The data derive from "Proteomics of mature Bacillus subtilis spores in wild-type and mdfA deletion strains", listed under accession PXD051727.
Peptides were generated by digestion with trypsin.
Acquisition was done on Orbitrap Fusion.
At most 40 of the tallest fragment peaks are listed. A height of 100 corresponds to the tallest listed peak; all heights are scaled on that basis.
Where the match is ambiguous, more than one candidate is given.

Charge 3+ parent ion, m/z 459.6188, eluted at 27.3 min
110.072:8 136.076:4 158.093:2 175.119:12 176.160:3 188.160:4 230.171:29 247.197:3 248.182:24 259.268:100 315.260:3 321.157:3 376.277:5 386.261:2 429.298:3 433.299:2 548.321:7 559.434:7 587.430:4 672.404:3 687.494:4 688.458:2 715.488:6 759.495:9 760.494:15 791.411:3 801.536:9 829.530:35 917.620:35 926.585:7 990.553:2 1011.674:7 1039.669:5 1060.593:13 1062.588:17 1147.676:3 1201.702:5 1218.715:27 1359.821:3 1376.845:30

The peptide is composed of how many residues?
Residue count: 7.

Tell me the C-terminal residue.
Arginine (R).

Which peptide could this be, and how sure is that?
1. (tmt)-K(tmt)QNPIYR [very high, 99%]

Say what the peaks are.
immonium Y at 136.076; y1-NH3 at 158.093; y1 at 175.119; whole tag at 230.171; y2-NH3 at 321.157; y4 at 548.321; a1 at 559.434; b1 at 587.430; a2 at 687.494; b2 at 715.488; a3 at 801.536; b3 at 829.530; b4 at 926.585; a5 at 1011.674; b5 at 1039.669; prec at 1376.845

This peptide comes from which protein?
PTS system mannose-specific EIIBCA component (manP, O31645), residues 119 to 125.

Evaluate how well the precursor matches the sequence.
Compared with the calculated m/z (459.6187), the error amounts to +0.3 ppm.

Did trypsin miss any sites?
1: after K1.